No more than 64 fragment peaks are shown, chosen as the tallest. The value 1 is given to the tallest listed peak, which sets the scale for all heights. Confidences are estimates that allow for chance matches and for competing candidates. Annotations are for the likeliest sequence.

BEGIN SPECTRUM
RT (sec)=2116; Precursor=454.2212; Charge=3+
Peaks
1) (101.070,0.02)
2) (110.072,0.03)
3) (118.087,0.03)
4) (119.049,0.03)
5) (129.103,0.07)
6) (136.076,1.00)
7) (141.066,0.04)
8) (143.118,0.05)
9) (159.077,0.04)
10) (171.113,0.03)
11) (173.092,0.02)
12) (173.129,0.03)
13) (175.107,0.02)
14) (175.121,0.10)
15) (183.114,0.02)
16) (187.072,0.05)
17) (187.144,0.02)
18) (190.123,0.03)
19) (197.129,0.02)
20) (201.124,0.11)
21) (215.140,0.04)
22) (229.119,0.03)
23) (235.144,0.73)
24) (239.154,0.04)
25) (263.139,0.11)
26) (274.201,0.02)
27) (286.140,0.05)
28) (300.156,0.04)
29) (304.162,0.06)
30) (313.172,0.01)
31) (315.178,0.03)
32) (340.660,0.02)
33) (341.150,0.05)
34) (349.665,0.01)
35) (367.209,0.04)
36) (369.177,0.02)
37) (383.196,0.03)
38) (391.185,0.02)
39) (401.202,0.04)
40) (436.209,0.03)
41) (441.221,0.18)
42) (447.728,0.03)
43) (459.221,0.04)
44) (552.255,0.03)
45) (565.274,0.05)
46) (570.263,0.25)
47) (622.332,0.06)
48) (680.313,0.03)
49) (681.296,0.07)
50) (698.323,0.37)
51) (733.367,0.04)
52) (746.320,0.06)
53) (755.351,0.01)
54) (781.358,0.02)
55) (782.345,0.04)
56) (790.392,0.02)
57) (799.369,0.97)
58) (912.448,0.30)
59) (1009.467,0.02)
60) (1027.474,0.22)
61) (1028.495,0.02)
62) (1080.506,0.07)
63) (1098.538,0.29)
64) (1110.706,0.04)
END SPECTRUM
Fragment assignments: {"y1 +R": 175.12, "y2 +E": 304.16, "y3 +H": 441.22, "y4 +E": 570.26, "y5 +Q": 698.32, "y5(2+)": 349.67, "y6 +T": 799.37, "y7 +I": 912.45, "y8 +D": 1027.47, "b2 +YV": 263.14, "y4-H2O": 552.26, "y5-H2O": 680.31, "y5-NH3": 681.30, "y5-H2O(2+)": 340.66, "y5-NH3(2+)": 341.15, "y6-H2O": 781.36, "y6-NH3": 782.35, "y6-H2O(2+)": 391.19, "y7-H2O(2+)": 447.73, "y8-H2O": 1009.47, "y9-H2O": 1080.51, "a2": 235.14, "int(VA-CO)": 143.12, "int(AD-CO)": 159.08, "int(VA)": 171.11, "int(AD)": 187.07, "int(IT-CO)": 187.14, "int(IT-H2O)": 197.13, "int(DI-CO)": 201.12, "int(IT)": 215.14, "int(DI)": 229.12, "int(VAD)": 286.14, "int(ADI)": 300.16, "int(ADIT)": 401.20, "imm. Q": 101.07, "imm. H": 110.07, "imm. Y": 136.08}
Match: YVADITQEHER (99%)
Calculated mass: 1359.6419 Da | Mass error: -0.1 ppm | Explained intensity: 82% | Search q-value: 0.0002 | Protein: Hippocampus abundant transcript 1 protein (MFSD14A, Q96MC6) | Location: 146-156 | Organism: Homo sapiens | Neutral mass: 1359.642 Da | Order not shown by the fragments: Y1-V2

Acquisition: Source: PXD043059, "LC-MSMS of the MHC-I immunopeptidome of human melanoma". The analysed material came from Homo sapiens. Conditions of this sample: extract: MHC class I immunoprecipitated peptides. Digestion: none; peptides measured without protease treatment. Spectra were acquired on orbitrap.